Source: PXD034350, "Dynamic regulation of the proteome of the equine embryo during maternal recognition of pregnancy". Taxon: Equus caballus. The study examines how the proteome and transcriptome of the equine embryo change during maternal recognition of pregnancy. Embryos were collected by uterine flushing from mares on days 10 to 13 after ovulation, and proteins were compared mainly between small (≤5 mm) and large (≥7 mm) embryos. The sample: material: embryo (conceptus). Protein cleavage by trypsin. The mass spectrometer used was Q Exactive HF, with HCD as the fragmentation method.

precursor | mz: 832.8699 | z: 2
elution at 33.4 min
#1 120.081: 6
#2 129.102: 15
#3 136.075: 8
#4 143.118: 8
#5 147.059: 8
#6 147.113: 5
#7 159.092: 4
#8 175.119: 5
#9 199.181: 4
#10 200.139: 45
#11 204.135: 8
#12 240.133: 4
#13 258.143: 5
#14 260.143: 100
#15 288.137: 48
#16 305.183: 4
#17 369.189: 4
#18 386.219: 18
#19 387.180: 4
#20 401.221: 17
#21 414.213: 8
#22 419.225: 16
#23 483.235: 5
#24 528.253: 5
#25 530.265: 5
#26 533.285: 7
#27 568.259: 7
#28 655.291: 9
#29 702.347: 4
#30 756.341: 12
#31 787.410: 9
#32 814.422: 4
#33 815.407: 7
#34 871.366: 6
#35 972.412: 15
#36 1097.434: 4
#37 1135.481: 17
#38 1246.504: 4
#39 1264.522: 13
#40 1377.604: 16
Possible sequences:
#1 (+43.01)-MLLEYTDTSYEEK, probability 0.80
Fragment annotation:
y1-H2O	129.10
imm(Y)	136.08
a1	147.06
y1	147.11
y2-H2O	258.14
a2	260.14
b2	288.14
b3	401.22
b4	530.27
y4	568.26
y5	655.29
y6	756.34
y7	871.37
y8	972.41
y9	1135.48
y10-H2O	1246.50
y10	1264.52
y11	1377.60